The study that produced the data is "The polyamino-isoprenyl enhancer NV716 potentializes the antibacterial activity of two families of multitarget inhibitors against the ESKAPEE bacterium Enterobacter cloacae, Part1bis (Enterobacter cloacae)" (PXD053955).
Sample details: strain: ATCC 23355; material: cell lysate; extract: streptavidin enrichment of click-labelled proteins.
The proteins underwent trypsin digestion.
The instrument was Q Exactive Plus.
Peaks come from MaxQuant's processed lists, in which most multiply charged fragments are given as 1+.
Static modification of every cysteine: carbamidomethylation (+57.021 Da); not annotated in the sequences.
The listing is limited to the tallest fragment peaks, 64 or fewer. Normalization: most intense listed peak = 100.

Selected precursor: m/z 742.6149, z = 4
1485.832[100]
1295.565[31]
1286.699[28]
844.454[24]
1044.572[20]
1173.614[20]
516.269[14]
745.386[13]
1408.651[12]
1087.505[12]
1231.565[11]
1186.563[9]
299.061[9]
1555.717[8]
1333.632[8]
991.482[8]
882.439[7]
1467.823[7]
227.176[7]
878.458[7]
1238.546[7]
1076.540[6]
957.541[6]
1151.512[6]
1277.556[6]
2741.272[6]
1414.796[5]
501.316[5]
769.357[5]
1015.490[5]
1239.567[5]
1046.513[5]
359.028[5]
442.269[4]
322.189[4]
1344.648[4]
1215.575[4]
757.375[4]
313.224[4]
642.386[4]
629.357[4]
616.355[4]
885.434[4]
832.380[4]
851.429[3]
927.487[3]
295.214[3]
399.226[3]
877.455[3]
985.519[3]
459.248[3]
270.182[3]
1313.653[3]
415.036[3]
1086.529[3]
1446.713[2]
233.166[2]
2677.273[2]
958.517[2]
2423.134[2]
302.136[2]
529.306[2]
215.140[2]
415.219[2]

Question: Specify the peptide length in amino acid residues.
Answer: Its length is 26 residues.

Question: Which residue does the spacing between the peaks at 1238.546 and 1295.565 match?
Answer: A gap of 57.019 fits glycine (G), residue mass 57.021.

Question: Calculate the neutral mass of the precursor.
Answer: Evaluating 4 × (m/z − 1.00728) gives 2966.430 Da.

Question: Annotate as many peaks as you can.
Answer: 227.18 = b2, 302.14 = internal-SDV, 322.19 = y2, 415.22 = internal-LSDV, 459.25 = y3, 516.27 = y4, 629.36 = y5, 769.36 = y13-H2O++, 927.49 = y8-CH4SO, 991.48 = y8, 1151.51 = y9, 1231.57 = y11-CH4SO, 1238.55 = y10, 1277.56 = y11-H2O, 1295.57 = y11, 1313.65 = b12, 1344.65 = y12-CH4SO, 1408.65 = y12, 1555.72 = y13, 2423.13 = y21-NH3, 2677.27 = y24-CH4SO, 2741.27 = y24

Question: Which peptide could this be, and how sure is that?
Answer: LLSDVQGDKIDEVFIGSCM[+15.9949]TNIGHFR
Confidence: almost certain, 99%